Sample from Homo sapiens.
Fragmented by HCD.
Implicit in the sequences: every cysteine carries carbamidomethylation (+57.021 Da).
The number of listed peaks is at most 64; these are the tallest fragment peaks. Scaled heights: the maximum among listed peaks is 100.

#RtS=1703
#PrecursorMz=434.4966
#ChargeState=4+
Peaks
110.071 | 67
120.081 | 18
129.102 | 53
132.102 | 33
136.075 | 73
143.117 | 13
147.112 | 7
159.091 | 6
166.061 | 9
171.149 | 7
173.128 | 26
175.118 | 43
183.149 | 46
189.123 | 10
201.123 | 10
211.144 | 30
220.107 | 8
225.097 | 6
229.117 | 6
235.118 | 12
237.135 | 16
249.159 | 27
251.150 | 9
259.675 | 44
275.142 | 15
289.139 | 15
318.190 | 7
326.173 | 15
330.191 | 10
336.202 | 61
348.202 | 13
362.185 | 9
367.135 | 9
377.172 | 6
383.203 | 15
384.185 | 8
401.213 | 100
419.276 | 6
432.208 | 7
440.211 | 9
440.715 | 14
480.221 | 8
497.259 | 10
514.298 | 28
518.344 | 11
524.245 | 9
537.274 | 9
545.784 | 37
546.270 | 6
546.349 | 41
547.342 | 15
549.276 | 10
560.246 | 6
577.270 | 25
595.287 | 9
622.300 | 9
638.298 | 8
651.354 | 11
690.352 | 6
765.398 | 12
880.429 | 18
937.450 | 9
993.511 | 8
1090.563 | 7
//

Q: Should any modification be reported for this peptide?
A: No, there is none to report.

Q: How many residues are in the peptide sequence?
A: 15 residues long.

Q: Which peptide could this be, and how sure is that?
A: VVHPLVPLDNHIPER
Probability: 98%

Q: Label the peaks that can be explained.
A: 110.071: Imm-H, 171.149: a2+, 175.118: y1+, 183.149: internal-PL-CO, 201.123: internal-LD-CO, 211.144: internal-PL, 229.117: internal-LD, 235.118: internal-HP, 237.135: internal-VH, 251.150: internal-HI, 318.190: b3-H2O+, 326.173: internal-PLD, 336.202: b3+, 348.202: internal-HPL, 367.135: internal-DNH, 383.203: y6++, 384.185: y3-NH3+, 401.213: y3+, 432.208: y7-NH3++, 440.211: internal-PLDN, 440.715: y7++, 480.221: internal-LDNH, 497.259: y8++, 514.298: y4+, 537.274: y9-NH3++, 545.784: y9++, 577.270: internal-PLDNH, 651.354: y5+, 690.352: internal-PLDNHI, 765.398: y6+, 880.429: y7+, 993.511: y8+, 1090.563: y9+

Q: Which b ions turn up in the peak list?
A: b3.

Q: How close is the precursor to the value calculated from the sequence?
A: The calculated m/z comes out at 434.4967, for an error of -0.2 ppm.

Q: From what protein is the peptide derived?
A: Syndecan-4 (SDC4, P31431), residues 78 to 92.

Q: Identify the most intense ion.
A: The peak at m/z 401.213 comes from y3+, that is, the last 3 residues (PER), charge 1+.